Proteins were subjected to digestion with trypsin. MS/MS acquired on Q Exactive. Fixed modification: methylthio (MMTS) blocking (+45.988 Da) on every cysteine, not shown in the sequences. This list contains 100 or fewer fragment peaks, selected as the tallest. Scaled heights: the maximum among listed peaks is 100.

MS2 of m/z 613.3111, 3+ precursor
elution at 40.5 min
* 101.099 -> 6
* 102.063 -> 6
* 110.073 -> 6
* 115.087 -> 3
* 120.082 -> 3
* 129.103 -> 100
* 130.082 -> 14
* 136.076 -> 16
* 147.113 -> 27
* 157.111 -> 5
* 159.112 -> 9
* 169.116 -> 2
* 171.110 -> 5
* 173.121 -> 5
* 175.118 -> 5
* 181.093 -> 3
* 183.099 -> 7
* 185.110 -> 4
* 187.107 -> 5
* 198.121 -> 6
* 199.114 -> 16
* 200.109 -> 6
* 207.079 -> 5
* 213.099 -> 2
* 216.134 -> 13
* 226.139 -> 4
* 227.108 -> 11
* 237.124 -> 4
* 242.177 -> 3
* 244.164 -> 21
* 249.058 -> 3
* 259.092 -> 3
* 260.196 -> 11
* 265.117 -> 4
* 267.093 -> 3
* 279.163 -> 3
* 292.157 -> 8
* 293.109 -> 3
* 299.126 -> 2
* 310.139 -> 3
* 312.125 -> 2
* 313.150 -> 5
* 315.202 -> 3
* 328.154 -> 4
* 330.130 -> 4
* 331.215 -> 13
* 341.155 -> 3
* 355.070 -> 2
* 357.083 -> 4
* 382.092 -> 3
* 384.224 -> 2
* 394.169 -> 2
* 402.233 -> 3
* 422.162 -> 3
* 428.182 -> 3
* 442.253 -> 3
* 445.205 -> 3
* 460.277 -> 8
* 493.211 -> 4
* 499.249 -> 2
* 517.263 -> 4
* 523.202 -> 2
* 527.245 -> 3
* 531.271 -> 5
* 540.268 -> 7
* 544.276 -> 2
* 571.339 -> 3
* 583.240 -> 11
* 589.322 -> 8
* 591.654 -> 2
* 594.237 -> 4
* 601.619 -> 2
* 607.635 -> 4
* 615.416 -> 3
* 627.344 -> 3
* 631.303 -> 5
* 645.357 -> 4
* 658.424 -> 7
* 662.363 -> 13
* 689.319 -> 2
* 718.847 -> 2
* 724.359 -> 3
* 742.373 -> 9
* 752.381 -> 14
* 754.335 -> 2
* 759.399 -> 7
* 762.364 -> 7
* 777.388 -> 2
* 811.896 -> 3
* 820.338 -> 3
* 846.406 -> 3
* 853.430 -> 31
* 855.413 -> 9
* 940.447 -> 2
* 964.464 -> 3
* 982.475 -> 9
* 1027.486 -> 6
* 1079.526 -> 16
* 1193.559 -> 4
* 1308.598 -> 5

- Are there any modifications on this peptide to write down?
  Modifications to report: none.

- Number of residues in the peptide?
  The peptide is 16 residues long.

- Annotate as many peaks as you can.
  129.103 [y1-H2O]; 136.076 [Y immonium]; 147.113 [y1]; 198.121 [b2-H2O]; 216.134 [b2]; 260.196 [y2]; 315.202 [b3]; 330.130 [EEA internal]; 384.224 [b4-H2O]; 402.233 [b4]; 445.205 [SKDN internal]; 460.277 [y4]; 523.202 [ETYE internal]; 540.268 [y9²⁺]; 589.322 [y5]; 607.635 [parent-NH3³⁺]; 627.344 [b6-H2O]; 645.357 [b6]; 718.847 [y12²⁺]; 742.373 [b7-NH3]; 752.381 [y6]; 759.399 [b7]; 762.364 [y13²⁺]; 811.896 [y14²⁺]; 846.406 [b15²⁺]; 853.430 [y7]; 855.413 [y15²⁺]; 964.464 [y8-H2O]; 982.475 [y8]; 1079.526 [y9]; 1193.559 [y10]; 1308.598 [y11]

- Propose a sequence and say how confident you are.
    KSVSKDNPETYEEALK (99%)